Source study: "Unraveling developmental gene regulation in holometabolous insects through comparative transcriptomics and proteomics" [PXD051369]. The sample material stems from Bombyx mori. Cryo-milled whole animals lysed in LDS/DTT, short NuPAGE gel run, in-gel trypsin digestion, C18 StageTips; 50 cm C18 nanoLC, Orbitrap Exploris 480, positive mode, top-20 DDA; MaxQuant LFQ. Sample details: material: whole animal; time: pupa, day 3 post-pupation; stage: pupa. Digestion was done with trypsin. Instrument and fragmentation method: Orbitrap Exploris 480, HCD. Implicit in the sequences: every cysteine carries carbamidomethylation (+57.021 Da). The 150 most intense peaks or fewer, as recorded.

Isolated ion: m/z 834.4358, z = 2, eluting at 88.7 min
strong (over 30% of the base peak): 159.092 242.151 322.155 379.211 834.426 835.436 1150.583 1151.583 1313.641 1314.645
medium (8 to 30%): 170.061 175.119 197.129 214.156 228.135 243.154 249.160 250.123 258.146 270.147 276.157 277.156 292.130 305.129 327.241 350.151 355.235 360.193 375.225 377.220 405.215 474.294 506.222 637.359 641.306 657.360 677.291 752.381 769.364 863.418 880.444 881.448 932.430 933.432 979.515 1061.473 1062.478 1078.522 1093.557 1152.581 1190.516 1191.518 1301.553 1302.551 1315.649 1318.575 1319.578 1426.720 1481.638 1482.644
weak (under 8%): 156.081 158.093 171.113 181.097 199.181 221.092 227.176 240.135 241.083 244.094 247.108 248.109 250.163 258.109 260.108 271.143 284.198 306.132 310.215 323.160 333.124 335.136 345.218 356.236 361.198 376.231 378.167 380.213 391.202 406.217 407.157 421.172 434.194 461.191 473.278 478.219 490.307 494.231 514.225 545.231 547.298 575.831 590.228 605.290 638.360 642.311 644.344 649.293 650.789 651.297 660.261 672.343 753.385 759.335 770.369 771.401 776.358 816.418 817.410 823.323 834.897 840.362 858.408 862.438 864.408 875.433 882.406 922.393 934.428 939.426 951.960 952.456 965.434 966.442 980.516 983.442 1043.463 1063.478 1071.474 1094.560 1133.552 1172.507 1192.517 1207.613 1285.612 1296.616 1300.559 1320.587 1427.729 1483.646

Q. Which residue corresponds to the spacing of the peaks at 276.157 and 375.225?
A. Taking the difference yields 99.068, in agreement with valine (V), residue mass 99.068.

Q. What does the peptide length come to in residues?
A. 15 amino acid residues.

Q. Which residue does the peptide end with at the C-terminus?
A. It is lysine (K).

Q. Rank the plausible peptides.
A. AGILYGNVQDYVVEK
Confidence: confident, 99%

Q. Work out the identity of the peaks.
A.
214.156 → a3
242.151 → b3
243.154 → b3 M+1
258.146 → y2-H2O
271.143 → int GNV
276.157 → y2
284.198 → int GIL
327.241 → a4
335.136 → int YGN
355.235 → b4
356.236 → b4 M+1
375.225 → y3
376.231 → y3 M+1
378.167 → int DYV
407.157 → int QDY
474.294 → y4
506.222 → int VQDY
637.359 → y5
638.360 → y5 M+1
672.343 → b7-NH3
752.381 → y6
753.385 → y6 M+1
771.401 → b8-NH3
862.438 → y7-H2O
863.418 → y7-NH3
880.444 → y7
881.448 → y7 M+1
979.515 → y8
980.516 → y8 M+1
1093.557 → y9
1094.560 → y9 M+1
1133.552 → y10-NH3
1150.583 → y10
1151.583 → y10 M+1
1152.581 → y10 M+2
1296.616 → y11-NH3
1313.641 → y11
1314.645 → y11 M+1
1315.649 → y11 M+2
1426.720 → y12
1427.729 → y12 M+1
Probably co-isolated: WYQEEYQFDGFR [z=2] - y1 175.119, b2 350.151, y3 379.211, y5 641.306, y6 769.364, y7 932.430, y8 1061.473, y9 1190.516, y10 1318.575, y11 1481.638